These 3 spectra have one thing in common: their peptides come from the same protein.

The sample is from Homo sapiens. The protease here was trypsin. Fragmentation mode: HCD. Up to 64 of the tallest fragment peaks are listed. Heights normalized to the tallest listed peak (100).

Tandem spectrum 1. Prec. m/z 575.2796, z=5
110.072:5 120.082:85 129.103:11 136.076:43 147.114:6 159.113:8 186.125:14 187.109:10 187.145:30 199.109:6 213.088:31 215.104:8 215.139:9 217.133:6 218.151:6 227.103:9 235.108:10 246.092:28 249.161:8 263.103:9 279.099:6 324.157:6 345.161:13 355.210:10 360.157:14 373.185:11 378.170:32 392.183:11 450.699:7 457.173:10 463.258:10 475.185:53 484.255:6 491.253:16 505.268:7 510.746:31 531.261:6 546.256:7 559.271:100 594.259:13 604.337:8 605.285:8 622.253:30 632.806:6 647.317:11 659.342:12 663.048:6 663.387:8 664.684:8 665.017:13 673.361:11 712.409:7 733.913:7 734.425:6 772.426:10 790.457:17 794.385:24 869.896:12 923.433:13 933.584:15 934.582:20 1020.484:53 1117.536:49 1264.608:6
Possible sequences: {"VDYILSVMNVPDFDFPPEFYEHAK": 0.99}
Marked peaks:
y9²⁺: 559.27
imm(F): 120.08
PDFD internal: 475.19
y8: 1020.48
y9: 1117.54
imm(Y): 136.08
b3: 378.17
PD internal: 213.09
y8²⁺: 510.75
PDFDF internal: 622.25
MN internal: 246.09
y6: 794.39
b4: 491.25
b3-H2O: 360.16
y7: 923.43
VMN internal: 345.16
y14²⁺: 869.90
y9³⁺: 373.19
y1-H2O: 129.10
DYI internal: 392.18
y5: 647.32
b6-H2O: 673.36
a4: 463.26
y3: 355.21
a2: 187.11
DF-CO internal: 235.11
b7-H2O: 772.43
DF internal: 263.10
PE internal: 227.10
b2: 215.10
b5: 604.34
DYIL internal: 505.27
y2: 218.15
y4: 484.26
y10²⁺: 632.81
y10: 1264.61
PE-CO internal: 199.11
PPE internal: 324.16
DY internal: 279.10
y1: 147.11
imm(H): 110.07

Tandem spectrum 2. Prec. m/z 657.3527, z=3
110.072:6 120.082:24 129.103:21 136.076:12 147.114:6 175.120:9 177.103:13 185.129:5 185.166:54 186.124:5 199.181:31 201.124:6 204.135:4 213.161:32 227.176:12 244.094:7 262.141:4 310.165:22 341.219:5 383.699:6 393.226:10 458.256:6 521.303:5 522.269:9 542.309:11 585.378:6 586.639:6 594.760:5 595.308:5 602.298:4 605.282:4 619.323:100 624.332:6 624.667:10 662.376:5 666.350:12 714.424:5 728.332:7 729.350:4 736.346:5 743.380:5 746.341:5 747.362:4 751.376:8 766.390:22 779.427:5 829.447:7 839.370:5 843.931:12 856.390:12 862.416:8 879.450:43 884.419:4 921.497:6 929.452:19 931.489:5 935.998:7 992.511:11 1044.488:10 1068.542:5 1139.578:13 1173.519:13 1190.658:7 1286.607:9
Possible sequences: {"VLAGKSKIEDYFPEFAR": 0.99}
Marked peaks:
y5: 619.32
a2: 185.17
y15²⁺: 879.45
b2: 213.16
imm(F): 120.08
y6: 766.39
y5²⁺: 310.17
y7: 929.45
y9: 1173.52
y14²⁺: 843.93
imm(Y): 136.08
y8: 1044.49
y16³⁺+i: 624.67
y3: 393.23
y10: 1286.61
y1: 175.12
y4: 522.27
y12²⁺: 751.38
y16²⁺: 936.00
y15³⁺: 586.64
y16³⁺: 624.33
y6²⁺: 383.70
b4: 341.22
LA internal: 185.13
GK internal: 186.12
b10²⁺: 521.30
y5-NH3: 602.30

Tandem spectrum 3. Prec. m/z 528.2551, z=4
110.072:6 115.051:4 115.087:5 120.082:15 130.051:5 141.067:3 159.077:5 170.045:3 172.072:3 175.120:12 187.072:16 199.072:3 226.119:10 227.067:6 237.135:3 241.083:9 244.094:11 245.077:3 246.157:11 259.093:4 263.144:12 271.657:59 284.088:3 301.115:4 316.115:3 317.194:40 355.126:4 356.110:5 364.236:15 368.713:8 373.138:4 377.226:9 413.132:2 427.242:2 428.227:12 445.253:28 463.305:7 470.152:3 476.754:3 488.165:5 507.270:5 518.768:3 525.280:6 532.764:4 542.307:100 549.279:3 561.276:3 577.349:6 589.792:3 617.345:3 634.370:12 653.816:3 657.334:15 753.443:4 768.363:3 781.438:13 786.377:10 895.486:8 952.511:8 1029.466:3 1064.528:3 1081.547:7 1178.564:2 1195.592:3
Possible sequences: {"ILHVNGFNGEGGEEDPQAAR": 0.99}
Marked peaks:
y5: 542.31
y5²⁺: 271.66
y3: 317.19
y4: 445.25
GE internal: 187.07
b3: 364.24
y6: 657.33
imm(F): 120.08
b7: 781.44
b6: 634.37
y5-NH3²⁺: 263.14
y1: 175.12
y4-NH3: 428.23
GEG internal: 244.09
y2: 246.16
y7: 786.38
PQ internal: 226.12
EE-H2O internal: 241.08
b8: 895.49
b9: 952.51
b4: 463.31
b10: 1081.55
imm(H): 110.07
y5-NH3: 525.28
ED-H2O internal: 227.07
b5: 577.35
GE-CO internal: 159.08
GG internal: 115.05
a7: 753.44
EE internal: 259.09
NGE internal: 301.12
EGGE internal: 373.14
b10-NH3²⁺: 532.76
y10: 1029.47
b12-NH3²⁺: 589.79
b9²⁺: 476.75
ED internal: 245.08
b11-NH3²⁺: 561.28
b13-H2O²⁺: 653.82
b10-NH3: 1064.53
b12: 1195.59
NG internal: 172.07
HV internal: 237.14
y7-H2O: 768.36
b6-NH3: 617.35
GEE internal: 316.12
y4-H2O: 427.24
b12-NH3: 1178.56

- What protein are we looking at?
  Guanine nucleotide-binding protein G(s) subunit alpha isoforms short (GNAS, P63092).

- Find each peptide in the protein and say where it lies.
  ILHVNGFNGEGGEEDPQAAR (62-81), VDYILSVMNVPDFDFPPEFYEHAK (128-151), VLAGKSKIEDYFPEFAR (301-317).

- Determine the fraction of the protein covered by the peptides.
  15% of the sequence (61 out of 394 residues).